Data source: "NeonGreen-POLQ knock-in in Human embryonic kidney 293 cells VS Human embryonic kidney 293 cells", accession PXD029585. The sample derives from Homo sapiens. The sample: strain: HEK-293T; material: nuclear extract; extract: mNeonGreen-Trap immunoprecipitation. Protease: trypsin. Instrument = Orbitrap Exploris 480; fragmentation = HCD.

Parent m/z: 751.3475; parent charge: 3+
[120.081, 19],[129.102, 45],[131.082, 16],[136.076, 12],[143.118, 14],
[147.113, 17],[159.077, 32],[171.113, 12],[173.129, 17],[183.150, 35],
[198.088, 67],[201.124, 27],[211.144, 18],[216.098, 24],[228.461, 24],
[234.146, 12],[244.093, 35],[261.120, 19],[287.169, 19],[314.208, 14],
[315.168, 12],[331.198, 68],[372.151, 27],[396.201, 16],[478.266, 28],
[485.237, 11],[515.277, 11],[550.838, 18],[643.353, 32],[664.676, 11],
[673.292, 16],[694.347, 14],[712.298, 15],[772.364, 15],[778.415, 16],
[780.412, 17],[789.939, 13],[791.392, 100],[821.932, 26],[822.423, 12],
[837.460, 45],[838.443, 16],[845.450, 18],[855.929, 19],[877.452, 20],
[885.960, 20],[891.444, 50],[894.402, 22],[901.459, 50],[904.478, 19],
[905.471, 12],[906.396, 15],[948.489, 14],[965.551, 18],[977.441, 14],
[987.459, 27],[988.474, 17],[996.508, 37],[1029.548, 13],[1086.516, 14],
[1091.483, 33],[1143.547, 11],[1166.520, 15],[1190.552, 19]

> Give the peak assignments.
120.081 (imm. F); 129.102 (y1-H2O); 147.113 (y1); 198.088 (b3-H2O); 216.098 (b3); 234.146 (y2); 287.169 (a4); 315.168 (b4); 331.198 (y3); 396.201 (y7(2+)); 478.266 (y4); 694.347 (y6); 791.392 (y7); 894.402 (y8); 977.441 (y9-H2O); 987.459 (b10); 1086.516 (b11); 1091.483 (y10-H2O); 1143.547 (b12); 1166.520 (y11)

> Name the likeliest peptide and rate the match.
#1 GSAVATSHFEVGNTCPSEFPSK [secure]

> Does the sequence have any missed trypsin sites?
The peptide contains none.

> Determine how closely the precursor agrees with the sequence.
The computed m/z is 751.3478; the error is therefore -0.4 ppm.

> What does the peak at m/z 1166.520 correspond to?
Peak m/z 1166.520 -> y11: the last 11 residues (GNTCPSEFPSK), charge 1+.